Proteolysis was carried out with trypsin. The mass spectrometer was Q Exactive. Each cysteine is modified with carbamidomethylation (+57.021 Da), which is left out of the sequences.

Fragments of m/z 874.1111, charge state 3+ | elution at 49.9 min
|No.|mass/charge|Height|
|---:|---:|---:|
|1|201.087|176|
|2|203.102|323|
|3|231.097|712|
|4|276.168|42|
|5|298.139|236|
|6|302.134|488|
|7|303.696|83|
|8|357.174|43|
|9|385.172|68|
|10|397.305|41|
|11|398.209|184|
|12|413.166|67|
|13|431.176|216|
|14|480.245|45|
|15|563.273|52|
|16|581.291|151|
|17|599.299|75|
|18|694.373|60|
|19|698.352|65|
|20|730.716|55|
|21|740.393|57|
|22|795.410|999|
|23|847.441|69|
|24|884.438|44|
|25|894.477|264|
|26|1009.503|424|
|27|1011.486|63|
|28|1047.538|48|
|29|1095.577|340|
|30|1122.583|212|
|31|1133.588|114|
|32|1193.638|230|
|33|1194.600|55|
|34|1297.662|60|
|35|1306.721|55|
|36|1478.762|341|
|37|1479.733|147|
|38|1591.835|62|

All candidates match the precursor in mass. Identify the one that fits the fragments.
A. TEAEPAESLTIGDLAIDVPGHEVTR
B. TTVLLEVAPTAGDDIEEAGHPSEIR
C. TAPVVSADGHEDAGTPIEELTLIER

Choice A, TEAEPAESLTIGDLAIDVPGHEVTR. b and y ions matched: 15 for A, 3 for B and 0 for C.

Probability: 99%
Fragment ions: [(201.087, "internal EA"), (203.102, "a2"), (231.097, "b2"), (276.168, "y2"), (298.139, "internal AEP"), (302.134, "b3"), (357.174, "internal GDLA"), (385.172, "internal PAES"), (398.209, "y7(2+)"), (413.166, "b4-H2O"), (431.176, "b4"), (599.299, "internal PAESLT"), (698.352, "y6"), (795.410, "y7"), (894.477, "y8"), (1009.503, "y9"), (1095.577, "y21(2+)"), (1122.583, "y10"), (1193.638, "y11"), (1306.721, "y12"), (1478.762, "y14"), (1591.835, "y15")]